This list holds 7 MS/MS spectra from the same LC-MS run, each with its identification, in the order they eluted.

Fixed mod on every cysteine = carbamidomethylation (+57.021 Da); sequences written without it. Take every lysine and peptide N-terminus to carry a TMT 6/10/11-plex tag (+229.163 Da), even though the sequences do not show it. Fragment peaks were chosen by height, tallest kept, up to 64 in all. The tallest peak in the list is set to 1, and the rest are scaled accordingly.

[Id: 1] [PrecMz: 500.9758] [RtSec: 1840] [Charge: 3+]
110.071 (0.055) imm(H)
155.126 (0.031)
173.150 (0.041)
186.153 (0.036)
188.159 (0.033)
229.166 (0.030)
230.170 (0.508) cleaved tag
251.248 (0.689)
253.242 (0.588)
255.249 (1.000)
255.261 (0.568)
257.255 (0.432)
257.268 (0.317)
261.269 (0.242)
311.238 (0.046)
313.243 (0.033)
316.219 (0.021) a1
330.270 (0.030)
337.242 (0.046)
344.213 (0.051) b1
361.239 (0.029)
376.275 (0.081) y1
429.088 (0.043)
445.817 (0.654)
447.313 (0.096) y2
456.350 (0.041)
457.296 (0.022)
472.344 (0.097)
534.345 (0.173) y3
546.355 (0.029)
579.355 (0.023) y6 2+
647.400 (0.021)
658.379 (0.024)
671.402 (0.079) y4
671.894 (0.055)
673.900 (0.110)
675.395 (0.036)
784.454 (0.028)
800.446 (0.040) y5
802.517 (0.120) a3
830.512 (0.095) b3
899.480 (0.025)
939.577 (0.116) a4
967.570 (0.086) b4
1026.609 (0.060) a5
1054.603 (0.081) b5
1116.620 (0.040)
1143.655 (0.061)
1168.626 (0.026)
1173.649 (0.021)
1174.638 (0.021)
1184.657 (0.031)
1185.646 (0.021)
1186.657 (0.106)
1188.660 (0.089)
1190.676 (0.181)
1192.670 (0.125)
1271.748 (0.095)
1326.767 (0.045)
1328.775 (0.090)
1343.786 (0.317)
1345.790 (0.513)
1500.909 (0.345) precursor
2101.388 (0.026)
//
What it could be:
* NKEHSAK (0.90)
Matched intensity: 22%
From protein: D-dopachrome decarboxylase (A0A3Q2CSB7)

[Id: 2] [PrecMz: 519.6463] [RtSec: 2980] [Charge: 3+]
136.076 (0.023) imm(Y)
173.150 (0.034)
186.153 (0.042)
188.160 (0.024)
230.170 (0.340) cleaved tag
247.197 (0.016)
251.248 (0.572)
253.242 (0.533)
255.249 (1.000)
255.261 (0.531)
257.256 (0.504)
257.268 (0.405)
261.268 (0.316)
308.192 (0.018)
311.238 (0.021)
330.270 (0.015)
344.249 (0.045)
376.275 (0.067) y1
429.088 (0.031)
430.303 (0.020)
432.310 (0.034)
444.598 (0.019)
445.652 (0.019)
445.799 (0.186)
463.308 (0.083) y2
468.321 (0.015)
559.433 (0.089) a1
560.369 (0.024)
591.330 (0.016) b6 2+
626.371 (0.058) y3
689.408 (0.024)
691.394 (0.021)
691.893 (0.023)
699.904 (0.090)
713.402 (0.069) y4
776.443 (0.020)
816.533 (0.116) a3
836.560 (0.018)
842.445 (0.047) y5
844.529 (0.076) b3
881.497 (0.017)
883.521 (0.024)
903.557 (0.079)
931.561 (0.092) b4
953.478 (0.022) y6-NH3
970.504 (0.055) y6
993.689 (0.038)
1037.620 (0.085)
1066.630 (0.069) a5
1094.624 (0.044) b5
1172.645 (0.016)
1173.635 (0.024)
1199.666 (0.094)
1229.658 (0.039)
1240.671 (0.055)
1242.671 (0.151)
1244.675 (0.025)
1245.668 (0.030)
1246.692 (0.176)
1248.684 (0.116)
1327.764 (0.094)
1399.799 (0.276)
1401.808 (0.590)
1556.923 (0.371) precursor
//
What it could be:
* KQESYSK (0.90)
Matched intensity: 20%
From protein: Desmoplakin a (A0A3Q2DHX6)

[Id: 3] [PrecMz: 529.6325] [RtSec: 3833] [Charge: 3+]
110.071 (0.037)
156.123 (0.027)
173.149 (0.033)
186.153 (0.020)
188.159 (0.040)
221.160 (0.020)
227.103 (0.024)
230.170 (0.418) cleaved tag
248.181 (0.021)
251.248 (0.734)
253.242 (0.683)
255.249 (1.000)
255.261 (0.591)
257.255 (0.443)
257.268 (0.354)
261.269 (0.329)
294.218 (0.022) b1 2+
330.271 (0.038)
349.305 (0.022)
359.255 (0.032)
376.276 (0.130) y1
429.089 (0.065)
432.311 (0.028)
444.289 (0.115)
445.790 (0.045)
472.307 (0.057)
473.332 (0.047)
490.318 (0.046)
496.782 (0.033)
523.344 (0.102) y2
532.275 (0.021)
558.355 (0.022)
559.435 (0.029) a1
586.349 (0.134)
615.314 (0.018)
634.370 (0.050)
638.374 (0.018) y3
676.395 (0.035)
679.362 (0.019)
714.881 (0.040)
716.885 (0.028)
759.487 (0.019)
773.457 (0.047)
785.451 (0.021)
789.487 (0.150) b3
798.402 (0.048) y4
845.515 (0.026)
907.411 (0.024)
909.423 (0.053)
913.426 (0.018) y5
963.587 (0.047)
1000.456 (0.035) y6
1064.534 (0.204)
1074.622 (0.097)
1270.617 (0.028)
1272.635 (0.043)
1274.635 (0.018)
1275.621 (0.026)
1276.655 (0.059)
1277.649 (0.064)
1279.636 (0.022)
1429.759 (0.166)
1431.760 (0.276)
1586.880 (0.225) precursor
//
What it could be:
* KSDCDFK (0.90)
Matched intensity: 16%
From protein: Solute carrier organic anion transporter family member (A0A3Q2DKZ7)

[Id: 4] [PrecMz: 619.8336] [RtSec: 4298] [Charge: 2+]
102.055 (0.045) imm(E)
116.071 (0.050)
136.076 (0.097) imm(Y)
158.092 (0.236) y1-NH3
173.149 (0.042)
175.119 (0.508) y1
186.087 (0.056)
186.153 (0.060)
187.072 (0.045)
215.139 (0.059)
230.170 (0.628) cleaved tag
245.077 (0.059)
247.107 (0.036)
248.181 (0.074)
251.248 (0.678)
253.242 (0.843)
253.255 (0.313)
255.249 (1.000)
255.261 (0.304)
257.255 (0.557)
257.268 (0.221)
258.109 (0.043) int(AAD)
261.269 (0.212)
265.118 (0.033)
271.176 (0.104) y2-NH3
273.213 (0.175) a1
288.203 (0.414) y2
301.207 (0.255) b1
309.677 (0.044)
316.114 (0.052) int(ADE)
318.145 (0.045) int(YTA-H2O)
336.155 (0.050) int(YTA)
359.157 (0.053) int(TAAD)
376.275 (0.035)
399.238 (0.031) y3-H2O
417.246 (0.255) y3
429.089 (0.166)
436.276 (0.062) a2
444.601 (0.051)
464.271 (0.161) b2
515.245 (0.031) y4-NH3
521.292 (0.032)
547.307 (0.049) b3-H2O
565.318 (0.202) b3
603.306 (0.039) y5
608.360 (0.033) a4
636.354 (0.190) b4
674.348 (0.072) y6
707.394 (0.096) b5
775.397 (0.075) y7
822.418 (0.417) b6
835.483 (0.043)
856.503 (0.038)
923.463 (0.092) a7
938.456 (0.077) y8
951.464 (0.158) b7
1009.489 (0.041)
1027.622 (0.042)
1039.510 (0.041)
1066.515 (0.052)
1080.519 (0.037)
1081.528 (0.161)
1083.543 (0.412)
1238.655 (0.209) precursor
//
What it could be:
* AYTAADEIR (0.99)
Matched intensity: 46%

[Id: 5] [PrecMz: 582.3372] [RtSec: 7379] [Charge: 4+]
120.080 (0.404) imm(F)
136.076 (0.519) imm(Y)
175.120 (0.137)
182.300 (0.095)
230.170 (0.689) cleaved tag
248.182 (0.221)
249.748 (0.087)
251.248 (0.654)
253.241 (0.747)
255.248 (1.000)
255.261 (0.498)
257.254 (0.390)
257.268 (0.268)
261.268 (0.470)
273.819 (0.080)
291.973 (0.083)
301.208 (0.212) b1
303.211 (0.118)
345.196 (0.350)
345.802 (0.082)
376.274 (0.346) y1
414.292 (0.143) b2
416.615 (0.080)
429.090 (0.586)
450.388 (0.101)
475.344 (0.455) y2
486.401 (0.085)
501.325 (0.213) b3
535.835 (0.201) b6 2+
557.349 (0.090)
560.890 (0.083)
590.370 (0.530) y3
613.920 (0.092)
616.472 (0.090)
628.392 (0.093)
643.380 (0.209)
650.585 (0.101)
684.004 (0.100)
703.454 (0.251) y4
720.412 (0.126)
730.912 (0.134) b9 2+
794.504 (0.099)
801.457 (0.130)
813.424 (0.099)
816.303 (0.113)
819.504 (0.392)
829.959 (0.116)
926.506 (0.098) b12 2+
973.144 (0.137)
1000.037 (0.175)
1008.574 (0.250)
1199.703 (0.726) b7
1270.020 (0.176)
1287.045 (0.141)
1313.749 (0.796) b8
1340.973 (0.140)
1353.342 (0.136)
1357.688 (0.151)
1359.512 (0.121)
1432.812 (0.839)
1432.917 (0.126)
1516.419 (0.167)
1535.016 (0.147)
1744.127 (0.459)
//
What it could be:
* AISPDKENFYLDVK (0.99)
Matched intensity: 34%
From protein: NAD(P) transhydrogenase, mitochondrial (A0A3Q2D1J0)

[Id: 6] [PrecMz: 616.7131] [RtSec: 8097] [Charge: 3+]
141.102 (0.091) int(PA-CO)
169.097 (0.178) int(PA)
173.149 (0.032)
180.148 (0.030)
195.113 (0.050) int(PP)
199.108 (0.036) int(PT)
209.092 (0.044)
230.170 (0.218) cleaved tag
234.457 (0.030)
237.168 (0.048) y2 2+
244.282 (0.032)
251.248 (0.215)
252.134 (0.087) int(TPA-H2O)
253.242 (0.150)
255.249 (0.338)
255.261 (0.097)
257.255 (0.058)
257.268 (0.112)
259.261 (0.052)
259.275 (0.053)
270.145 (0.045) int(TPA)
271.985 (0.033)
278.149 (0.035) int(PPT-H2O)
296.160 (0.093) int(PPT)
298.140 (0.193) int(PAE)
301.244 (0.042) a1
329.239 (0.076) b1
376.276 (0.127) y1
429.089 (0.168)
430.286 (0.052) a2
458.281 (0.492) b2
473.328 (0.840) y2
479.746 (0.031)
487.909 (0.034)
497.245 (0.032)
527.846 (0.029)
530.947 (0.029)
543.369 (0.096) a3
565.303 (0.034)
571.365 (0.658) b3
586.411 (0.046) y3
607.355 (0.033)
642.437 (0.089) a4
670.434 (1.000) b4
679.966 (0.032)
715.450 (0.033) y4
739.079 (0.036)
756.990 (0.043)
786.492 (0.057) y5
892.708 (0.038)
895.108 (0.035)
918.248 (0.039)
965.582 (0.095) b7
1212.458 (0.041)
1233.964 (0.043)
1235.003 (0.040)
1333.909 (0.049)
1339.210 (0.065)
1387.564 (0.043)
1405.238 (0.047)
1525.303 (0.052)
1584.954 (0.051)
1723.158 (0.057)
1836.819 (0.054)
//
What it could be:
* VELVPPTPAEIPK (0.99)
Matched intensity: 66%
From protein: ATP synthase subunit g (A0A3Q2G031)

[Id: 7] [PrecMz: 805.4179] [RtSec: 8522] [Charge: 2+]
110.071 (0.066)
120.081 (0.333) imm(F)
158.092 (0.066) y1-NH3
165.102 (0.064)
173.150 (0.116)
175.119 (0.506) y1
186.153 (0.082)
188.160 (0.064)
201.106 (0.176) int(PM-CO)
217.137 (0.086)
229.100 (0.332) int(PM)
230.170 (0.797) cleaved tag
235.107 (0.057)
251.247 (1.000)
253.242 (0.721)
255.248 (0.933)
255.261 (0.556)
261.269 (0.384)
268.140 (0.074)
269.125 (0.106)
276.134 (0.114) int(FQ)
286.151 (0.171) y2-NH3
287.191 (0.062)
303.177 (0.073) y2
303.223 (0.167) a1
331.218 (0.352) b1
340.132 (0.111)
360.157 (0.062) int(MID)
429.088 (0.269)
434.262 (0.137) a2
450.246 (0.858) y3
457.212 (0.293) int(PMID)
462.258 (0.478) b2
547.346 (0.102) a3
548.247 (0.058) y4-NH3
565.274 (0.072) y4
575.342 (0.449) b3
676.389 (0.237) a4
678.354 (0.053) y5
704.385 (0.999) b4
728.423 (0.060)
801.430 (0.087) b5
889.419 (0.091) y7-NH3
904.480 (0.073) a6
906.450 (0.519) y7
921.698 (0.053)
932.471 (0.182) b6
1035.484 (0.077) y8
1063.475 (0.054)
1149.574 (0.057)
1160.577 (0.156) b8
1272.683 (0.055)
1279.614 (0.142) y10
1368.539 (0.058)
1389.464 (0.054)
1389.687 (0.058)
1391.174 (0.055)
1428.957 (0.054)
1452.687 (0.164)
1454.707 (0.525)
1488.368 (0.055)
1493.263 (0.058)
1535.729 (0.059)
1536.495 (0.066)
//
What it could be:
* TMLEPMIDFQR (0.99)
Matched intensity: 57%
From protein: Anion exchange protein (A0A3Q2D550)

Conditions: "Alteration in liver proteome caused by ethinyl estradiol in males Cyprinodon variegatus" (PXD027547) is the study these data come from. The sample was prepared from Cyprinodon variegatus. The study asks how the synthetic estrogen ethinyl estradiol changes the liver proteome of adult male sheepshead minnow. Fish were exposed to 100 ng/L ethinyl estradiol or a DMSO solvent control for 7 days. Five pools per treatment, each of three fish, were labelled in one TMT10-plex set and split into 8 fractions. Sample conditions: run type: fraction series; material: liver; sex: male; TMT mix: 5 ethinyl estradiol 100 ng/L pools and 5 solvent control (DMSO) pools; time: 7 days exposure. Peptides were generated by digestion with trypsin. Instrument = LTQ Orbitrap Elite.